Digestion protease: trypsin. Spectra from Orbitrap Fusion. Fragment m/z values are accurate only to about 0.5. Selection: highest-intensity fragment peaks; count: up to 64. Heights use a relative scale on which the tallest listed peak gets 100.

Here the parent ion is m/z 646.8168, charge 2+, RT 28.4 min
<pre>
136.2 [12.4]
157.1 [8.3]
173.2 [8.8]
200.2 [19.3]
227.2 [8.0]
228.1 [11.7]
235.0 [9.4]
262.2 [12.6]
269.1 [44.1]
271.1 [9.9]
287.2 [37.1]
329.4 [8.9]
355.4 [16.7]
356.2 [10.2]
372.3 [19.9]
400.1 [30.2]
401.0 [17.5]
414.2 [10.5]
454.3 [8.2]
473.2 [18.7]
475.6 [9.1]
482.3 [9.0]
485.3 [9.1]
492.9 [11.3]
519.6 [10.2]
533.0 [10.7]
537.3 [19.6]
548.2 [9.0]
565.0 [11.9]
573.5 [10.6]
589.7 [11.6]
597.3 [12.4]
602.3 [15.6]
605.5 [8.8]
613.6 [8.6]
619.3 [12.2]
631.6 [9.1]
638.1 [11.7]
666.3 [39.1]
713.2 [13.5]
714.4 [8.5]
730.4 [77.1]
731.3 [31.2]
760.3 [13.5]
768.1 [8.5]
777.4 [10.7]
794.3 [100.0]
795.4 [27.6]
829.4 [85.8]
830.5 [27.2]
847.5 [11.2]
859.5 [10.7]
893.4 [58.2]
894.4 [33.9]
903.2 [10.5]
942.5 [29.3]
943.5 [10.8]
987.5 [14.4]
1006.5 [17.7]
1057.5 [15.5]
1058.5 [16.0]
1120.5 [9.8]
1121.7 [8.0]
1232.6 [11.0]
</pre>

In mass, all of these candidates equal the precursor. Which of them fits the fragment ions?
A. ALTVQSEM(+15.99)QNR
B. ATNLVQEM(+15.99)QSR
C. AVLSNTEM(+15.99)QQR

B, which is ATNLVQEM(+15.99)QSR.

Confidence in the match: 99%
Peak annotations: 157.1 y1-H2O, 173.2 b2, 262.2 y2, 269.1 b3-H2O, 287.2 b3, 372.3 a4 or y3-H2O, 400.1 b4, 482.3 b5-NH3, 537.3 y4, 638.1 p-H2O^2+, 666.3 y5, 777.4 y6-NH3, 794.3 y6, 795.4 y6 isotope, 893.4 y7, 894.4 y7 isotope, 1006.5 y8, 1120.5 y9, 1121.7 y9 isotope